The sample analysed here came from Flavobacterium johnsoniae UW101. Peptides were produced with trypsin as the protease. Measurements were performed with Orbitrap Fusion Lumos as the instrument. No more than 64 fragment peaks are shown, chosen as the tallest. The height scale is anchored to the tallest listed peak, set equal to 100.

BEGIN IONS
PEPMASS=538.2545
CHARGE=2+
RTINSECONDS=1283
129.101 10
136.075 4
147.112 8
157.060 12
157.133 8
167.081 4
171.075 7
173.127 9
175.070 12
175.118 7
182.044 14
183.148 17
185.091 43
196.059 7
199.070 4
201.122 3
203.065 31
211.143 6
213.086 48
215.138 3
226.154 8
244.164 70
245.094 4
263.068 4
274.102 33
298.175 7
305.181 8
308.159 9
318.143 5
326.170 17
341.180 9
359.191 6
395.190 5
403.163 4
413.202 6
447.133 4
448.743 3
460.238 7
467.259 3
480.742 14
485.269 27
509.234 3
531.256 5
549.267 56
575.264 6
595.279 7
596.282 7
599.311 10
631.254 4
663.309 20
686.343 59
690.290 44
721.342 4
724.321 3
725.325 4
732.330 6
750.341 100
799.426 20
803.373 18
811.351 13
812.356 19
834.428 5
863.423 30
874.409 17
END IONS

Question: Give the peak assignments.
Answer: 129.101 (y1-H2O), 147.112 (y1), 185.091 (a2), 213.086 (b2), 298.175 (a3), 305.181 (y3), 308.159 (b3-H2O), 326.170 (b3), 395.190 (b4-H2O), 403.163 (internal PM(+15.99)GT), 413.202 (b4), 448.743 (y9-CH4SO^2), 480.742 (y9^2), 485.269 (y5-CH4SO), 509.234 (b5-H2O), 531.256 (y5-H2O), 549.267 (y5), 599.311 (y6-CH4SO), 663.309 (y6), 686.343 (y7-CH4SO), 732.330 (y7-H2O), 750.341 (y7), 799.426 (y8-CH4SO), 863.423 (y8)

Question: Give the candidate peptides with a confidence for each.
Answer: DPISNPM(+15.99)GTK
Confidence: high
Other candidates: none

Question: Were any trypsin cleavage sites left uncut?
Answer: Missed cleavages: none.